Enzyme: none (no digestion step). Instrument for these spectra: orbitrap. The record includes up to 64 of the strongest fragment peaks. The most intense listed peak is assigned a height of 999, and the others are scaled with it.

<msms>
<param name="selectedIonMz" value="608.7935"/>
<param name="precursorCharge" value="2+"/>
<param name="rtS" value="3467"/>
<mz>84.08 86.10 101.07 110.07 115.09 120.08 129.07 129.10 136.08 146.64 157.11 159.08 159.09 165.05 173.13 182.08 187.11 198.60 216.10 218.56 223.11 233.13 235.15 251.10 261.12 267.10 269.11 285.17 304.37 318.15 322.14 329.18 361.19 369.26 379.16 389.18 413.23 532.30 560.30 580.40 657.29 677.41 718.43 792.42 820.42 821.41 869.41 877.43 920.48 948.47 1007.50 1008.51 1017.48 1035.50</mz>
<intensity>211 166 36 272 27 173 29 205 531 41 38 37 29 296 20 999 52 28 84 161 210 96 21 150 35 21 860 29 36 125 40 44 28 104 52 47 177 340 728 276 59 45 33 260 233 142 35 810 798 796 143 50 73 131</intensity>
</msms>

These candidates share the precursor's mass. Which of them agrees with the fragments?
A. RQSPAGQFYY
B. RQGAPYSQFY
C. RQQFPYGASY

C
The matched b and y ions number 3 for A, 4 for B and 11 for C.

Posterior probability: 99%
What each peak is: [(182.08, "y1+"), (269.11, "y2+"), (877.43, "b7+"), (920.48, "a8+"), (948.47, "b8+"), (560.30, "b4+"), (136.08, "Imm-Y"), (532.30, "a4+"), (792.42, "a6+"), (820.42, "b6+"), (413.23, "b3+"), (120.08, "Imm-F"), (251.10, "y2-H2O+"), (1035.50, "b9+"), (318.15, "internal PYG"), (233.13, "internal PY-CO"), (216.10, "internal GAS"), (657.29, "y6+"), (379.16, "y4-H2O+"), (329.18, "b5++"), (322.14, "y3-H2O+"), (159.08, "internal AS"), (101.07, "Imm-Q"), (261.12, "internal PY"), (129.07, "internal GA"), (285.17, "b2+")]